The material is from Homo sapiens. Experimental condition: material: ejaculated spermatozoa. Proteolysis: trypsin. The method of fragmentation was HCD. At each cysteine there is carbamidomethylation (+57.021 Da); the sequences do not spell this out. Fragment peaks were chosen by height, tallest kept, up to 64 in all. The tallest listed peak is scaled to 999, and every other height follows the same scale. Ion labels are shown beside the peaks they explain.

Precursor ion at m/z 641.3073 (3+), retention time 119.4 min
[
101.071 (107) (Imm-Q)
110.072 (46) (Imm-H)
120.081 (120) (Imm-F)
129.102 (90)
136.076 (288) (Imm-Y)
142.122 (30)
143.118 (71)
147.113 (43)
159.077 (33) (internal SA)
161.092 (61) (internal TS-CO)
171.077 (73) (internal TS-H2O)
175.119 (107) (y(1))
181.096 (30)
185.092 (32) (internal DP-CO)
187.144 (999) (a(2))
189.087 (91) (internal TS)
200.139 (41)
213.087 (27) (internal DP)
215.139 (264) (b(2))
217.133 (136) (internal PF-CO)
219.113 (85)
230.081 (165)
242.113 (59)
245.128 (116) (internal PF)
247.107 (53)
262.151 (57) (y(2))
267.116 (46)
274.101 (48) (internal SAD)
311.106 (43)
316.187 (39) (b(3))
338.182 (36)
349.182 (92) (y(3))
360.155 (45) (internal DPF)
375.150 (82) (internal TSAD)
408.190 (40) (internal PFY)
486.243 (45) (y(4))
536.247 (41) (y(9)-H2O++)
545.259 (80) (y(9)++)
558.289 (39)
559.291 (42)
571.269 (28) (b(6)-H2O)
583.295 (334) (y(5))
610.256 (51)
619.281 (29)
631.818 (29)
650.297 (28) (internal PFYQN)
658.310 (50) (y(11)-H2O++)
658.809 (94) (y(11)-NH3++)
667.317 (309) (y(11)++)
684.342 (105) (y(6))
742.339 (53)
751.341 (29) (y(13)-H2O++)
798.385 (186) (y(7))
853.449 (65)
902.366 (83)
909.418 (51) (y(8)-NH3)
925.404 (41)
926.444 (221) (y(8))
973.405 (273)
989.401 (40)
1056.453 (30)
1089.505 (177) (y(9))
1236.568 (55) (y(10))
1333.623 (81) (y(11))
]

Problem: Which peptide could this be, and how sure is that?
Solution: TLTSADPFYQNTPHSSR (prob. 99%)

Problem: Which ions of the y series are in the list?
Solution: y1, y2, y3, y4, y5, y6, y7, y8, y9, y10 and y11.

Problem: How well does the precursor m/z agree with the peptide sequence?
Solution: Referenced to the computed m/z of 641.3061, the error is +1.8 ppm.

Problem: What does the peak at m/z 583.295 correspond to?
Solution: m/z 583.295 = y(5); the last 5 residues (PHSSR), charge 1+.